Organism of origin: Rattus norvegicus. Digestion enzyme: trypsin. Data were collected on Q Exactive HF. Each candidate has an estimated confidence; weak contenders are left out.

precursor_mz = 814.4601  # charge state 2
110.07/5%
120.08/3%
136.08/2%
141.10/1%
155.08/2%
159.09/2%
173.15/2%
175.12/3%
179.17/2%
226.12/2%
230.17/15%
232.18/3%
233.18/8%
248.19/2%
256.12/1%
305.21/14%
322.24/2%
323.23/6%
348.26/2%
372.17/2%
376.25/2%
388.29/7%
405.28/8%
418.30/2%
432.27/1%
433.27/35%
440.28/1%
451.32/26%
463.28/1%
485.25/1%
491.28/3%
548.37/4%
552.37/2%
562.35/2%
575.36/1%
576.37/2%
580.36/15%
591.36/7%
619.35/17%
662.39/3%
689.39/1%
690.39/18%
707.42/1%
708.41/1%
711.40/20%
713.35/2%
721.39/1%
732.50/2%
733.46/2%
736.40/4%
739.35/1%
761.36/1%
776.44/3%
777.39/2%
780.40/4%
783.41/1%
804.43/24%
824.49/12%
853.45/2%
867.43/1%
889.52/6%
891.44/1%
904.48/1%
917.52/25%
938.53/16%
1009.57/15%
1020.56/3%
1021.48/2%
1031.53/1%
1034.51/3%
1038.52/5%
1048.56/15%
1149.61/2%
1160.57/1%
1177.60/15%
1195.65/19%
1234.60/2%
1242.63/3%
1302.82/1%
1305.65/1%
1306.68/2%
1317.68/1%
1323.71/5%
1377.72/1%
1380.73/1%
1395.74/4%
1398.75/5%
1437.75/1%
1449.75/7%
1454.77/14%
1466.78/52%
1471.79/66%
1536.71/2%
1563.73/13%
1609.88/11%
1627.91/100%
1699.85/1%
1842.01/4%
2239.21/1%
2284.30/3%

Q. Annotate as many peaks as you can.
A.
m/z 159.09: immonium W
m/z 305.21: tag ion
m/z 372.17: internal WAN
m/z 405.28: a1
m/z 433.27: b1
m/z 451.32: y1
m/z 485.25: internal WANL
m/z 562.35: y2-H2O
m/z 580.36: y2
m/z 591.36: a2
m/z 619.35: b2
m/z 662.39: a3
m/z 690.39: b3
m/z 711.40: y3
m/z 776.44: a4
m/z 804.43: b4
m/z 824.49: y4
m/z 889.52: a5
m/z 917.52: b5
m/z 938.53: y5
m/z 1009.57: y6
m/z 1020.56: a6
m/z 1031.53: b6-NH3
m/z 1048.56: b6
m/z 1149.61: a7
m/z 1160.57: b7-NH3
m/z 1177.60: b7
m/z 1195.65: y7
m/z 1627.91: parent

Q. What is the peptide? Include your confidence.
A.
#1 (+304.21)-QWANLMEK(+304.21) (prob. 99%)

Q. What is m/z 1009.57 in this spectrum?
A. It is y6 at m/z 1009.57: the last 6 residues (ANLMEK), charge 1+.

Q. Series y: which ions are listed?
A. y1, y2, y3, y4, y5, y6 and y7.